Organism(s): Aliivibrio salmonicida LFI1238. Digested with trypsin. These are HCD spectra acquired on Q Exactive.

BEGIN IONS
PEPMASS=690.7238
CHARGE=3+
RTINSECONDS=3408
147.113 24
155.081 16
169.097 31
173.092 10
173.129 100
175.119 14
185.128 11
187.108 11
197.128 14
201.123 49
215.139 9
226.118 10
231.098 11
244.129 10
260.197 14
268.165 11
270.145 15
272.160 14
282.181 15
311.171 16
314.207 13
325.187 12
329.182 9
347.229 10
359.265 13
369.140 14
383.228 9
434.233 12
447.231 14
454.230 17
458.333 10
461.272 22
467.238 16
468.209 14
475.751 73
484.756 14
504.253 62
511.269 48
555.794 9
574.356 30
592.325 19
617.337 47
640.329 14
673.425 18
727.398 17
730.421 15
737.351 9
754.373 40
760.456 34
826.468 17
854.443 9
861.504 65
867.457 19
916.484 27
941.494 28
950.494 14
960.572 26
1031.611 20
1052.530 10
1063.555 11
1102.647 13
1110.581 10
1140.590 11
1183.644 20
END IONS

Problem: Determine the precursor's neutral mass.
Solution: Neutral mass: 2069.150 Da; formula: (m/z − 1.00728) × 3.

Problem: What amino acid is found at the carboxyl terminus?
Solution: Lysine [K].

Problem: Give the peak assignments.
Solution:
147.113,y1
347.229,y3
461.272,y4
574.356,y5
673.425,y6
760.456,y7
861.504,y8
960.572,y9
1031.611,y10
1102.647,y11
169.097,b2
282.181,b3
383.228,b4
640.329,b7
754.373,b8
867.457,b9
1110.581,b12
737.351,b8-NH3
950.494,b10-H2O
226.118,internal-TAA-H2O
244.129,internal-TAA
272.160,internal-AVT
311.171,internal-NIT-H2O
329.182,internal-NIT

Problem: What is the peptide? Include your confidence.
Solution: PAITEGANITAAVTSVINTVK (prob. 99%)